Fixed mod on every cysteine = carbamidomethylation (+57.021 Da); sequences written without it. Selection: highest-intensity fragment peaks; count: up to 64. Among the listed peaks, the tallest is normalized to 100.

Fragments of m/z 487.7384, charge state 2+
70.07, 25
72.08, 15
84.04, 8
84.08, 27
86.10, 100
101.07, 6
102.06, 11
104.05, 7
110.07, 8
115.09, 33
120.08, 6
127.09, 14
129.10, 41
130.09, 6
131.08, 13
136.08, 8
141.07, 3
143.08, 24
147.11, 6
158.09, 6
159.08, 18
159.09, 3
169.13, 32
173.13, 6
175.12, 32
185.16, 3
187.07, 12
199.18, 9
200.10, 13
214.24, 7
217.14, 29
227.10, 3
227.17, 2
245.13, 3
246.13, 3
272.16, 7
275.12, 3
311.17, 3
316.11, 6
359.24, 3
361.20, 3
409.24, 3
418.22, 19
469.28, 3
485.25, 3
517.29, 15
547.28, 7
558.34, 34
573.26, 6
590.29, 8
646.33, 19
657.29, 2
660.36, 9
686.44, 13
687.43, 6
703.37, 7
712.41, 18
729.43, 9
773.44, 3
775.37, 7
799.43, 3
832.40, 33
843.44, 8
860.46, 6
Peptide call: AAGEEVGWR
Confidence: 0.99
Elemental formula: C42H63N13O14
Precursor error: +0.5 ppm
Share of listed intensity explained: 31%
Backbone bonds with an ion: 7 of 8
From protein: CAAX prenyl protease 2/Lysostaphin resistance protein A-like domain-containing protein (DPMN_180265, A0A9D4EI83)
Protein positions: 120-128
Protein's organism: Dreissena polymorpha
Precursor neutral mass: 973.462 Da
Stretches of unproven order: none
Matched peaks: 175.12 [y1+]; 361.20 [y2+]; 418.22 [y3+]; 517.29 [y4+]; 646.33 [y5+]; 775.37 [y6+]; 832.40 [y7+]; 143.08 [b2+]; 200.10 [b3+]; 158.09 [y1-NH3+]; 115.09 [a2+]; 316.11 [int. GEE]; 72.08 [imm(V)]; 84.04 [imm(E-H2O)]; 102.06 [imm(E)]; 159.09 [imm(W)]

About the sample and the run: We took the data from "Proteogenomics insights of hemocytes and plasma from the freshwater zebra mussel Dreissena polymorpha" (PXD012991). Sampled organism(s): Dreissena polymorpha. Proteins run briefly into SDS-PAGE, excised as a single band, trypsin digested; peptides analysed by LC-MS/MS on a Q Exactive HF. Protease for the digest: trypsin.